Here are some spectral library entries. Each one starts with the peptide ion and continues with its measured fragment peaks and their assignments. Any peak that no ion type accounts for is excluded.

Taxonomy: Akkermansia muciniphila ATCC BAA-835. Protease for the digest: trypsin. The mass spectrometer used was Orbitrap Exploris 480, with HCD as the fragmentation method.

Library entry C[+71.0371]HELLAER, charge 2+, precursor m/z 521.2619
(102.055,54) immonium E
(110.071,24) immonium H
(175.121,24) y1
(312.112,50) b2
(375.199,18) y3
(434.240,61) y7^2
(441.155,20) b3
(488.285,19) y4
(512.746,62) precursor-NH3^2
(601.373,36) y5
(730.410,100) y6
Probability correct: 0.90